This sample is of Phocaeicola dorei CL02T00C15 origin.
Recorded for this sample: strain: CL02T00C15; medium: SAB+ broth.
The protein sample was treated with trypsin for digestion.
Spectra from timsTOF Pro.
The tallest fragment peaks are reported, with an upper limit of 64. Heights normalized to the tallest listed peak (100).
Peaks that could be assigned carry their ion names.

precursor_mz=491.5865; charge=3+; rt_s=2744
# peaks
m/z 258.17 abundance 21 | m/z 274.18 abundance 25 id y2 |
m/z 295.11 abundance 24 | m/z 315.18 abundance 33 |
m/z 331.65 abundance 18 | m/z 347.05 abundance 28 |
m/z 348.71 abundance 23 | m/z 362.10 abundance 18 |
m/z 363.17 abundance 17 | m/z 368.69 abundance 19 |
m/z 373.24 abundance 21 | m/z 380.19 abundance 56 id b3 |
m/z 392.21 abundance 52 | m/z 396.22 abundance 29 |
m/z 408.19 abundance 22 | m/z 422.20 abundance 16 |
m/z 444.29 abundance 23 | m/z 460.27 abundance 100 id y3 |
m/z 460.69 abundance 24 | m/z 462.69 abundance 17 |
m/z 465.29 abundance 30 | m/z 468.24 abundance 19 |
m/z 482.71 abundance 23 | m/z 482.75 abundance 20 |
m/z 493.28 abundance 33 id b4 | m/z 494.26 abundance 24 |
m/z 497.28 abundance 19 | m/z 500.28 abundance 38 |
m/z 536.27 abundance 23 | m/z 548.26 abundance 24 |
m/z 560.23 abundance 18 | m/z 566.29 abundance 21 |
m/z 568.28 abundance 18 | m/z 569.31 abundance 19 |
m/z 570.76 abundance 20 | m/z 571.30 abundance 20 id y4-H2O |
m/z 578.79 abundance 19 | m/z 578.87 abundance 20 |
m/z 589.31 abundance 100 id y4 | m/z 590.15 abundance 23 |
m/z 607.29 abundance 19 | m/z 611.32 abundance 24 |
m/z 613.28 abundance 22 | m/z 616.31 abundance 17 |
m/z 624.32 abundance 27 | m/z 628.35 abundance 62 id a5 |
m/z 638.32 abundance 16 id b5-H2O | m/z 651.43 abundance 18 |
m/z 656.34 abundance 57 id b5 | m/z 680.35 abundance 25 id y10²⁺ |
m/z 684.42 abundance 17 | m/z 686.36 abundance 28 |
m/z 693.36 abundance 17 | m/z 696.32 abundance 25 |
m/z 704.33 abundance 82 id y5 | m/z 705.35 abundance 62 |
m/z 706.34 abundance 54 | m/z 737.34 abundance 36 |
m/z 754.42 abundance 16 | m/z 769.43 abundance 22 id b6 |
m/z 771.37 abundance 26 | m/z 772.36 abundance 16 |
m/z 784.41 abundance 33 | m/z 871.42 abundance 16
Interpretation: IEHLYLDEWVR (prob. 99%)
PTMs: none; Chemical formula: C69H101N17O19; Mass error: -5.6 ppm; Explained intensity: 32%; Bond coverage: 8 of 10; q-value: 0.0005; Order not fixed by the main ion series: E2-H3, V10-R11